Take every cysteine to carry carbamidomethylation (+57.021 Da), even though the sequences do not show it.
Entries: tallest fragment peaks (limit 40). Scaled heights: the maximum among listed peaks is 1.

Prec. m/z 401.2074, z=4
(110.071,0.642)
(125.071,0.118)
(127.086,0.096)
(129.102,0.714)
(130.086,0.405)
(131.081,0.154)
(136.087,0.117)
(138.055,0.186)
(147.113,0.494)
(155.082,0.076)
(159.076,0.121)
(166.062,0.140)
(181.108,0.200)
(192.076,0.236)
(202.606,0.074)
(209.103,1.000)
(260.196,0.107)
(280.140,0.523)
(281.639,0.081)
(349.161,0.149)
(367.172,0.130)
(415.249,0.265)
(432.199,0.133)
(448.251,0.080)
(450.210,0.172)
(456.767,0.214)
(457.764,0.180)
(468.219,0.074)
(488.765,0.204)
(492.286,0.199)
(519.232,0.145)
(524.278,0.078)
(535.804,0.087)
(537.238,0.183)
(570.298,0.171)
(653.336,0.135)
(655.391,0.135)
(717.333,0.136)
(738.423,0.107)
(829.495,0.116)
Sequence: AHASTSAM(+15.99)ADRINIK [99%]
Modified residues: oxidation on M8
Molecular formula: C65H112N22O23S
Precursor mass error: +0.8 ppm
Share of listed intensity explained: 72%
Protein match: Cathepsin Z (CTSZ, Q9UBR2)
Residues: 94-108
Precursor neutral mass: 1600.800 Da
Residues whose order the peaks leave open: A1-H2, A9-N13
Assigned peaks: 110.07: imm(H), 129.10: y1-H2O, 130.09: y1-NH3, 131.08: internal AS-CO, 147.11: y1, 159.08: internal AS, 181.11: a2, 209.10: b2, 260.20: y2, 280.14: b3, 349.16: b4-H2O, 367.17: b4, 415.25: y7++, 450.21: b5-H2O, 456.77: y8-CH4SO++, 468.22: b5, 488.77: y8++, 492.29: y9-CH4SO++, 524.28: y9++, 537.24: b6-H2O, 829.50: y7

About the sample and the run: The biological material was derived from Homo sapiens. Sample details: strain: EBV-transformed B-lymphoblastoid cell line; material: cells; medium: RPMI with 10% fetal calf serum; extract: HLA-DQ bound peptides, anti-DQ affinity purification and acid elution; method: nano-LC C18, Q Exactive data-dependent acquisition, positive mode. Note that fragmentation was by HCD.